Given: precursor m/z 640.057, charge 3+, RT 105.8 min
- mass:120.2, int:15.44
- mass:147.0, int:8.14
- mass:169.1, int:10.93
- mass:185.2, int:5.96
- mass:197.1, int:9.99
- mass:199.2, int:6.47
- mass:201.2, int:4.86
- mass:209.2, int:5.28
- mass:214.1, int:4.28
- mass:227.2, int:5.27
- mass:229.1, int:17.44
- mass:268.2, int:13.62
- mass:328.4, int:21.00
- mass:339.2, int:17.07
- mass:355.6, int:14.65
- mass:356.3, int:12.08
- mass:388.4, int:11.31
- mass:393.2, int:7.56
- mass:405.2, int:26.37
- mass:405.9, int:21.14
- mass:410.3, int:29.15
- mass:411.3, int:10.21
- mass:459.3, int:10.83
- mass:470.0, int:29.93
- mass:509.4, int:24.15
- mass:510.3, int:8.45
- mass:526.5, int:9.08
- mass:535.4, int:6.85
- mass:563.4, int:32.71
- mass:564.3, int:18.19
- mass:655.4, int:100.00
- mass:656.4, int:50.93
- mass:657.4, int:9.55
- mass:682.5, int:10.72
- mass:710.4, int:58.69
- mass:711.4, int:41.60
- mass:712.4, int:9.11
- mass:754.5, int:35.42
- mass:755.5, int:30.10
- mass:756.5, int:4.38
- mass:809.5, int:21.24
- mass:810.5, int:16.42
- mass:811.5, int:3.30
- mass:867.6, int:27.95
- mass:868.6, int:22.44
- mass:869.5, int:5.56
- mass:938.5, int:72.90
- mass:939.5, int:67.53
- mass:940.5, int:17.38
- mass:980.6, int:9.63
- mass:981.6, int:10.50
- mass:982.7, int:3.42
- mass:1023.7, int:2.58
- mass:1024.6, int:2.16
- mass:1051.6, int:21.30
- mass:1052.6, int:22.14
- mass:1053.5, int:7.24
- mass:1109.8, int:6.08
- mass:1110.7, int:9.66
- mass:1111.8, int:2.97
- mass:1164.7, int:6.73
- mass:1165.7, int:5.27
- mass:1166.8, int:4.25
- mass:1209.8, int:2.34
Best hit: HALAGLFVEILVPVAAAVK [very strong, 99%]
PTMs: none
Calculated mass: 1917.1452 Da
Backbone bonds with an ion: 12 of 18
Residues whose order the peaks leave open: H1-A2, L3-A4, G5-L6, P13-V14, A16-V18
Interpreted peaks:
120.2  imm(F)
147.0  y1
197.1  b4²⁺
209.2  b2
229.1  y2-NH3
328.4  y7²⁺
355.6  b7²⁺
388.4  y4
393.2  b4
405.2  b8²⁺
459.3  y5
470.0  b9²⁺
526.5  b10²⁺
535.4  a6
563.4  b6
655.4  y7
656.4  y7 isotope
710.4  b7
754.5  y8
809.5  b8
867.6  y9
938.5  b9
980.6  y10
1051.6  b10
1109.8  y11
1164.7  b11
1165.7  b11 isotope

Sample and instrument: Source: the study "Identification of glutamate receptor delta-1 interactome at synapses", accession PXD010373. Organism: Mus musculus. The study maps proteins that bind the glutamate receptor delta-1 (GluD1) at developing synapses, to explain how it organises inhibitory synapses. GluD1 was immunoprecipitated from synaptic membrane fractions of postnatal day 15 mouse brains in three independent replicates, each compared with a control pull-down using total rabbit IgG. Synaptic membranes from P15 brains; IP with anti-GluD1 or rabbit IgG cross-linked to protein G magnetic beads; on-bead trypsin/LysC digestion, C18 StageTip; nanoLC C18 50 cm, 100 min gradient; Orbitrap Fusion, HCD, ion trap MS/MS. Sample details: strain: Swiss; material: brain synaptic membrane fraction; time: postnatal day 15; extract: immunoprecipitation, on-bead tryptic digest. Protease: trypsin. The spectra come from Orbitrap Fusion Lumos, and fragmentation was by HCD. Low-resolution MS/MS; allow 0.5 m/z on fragment masses.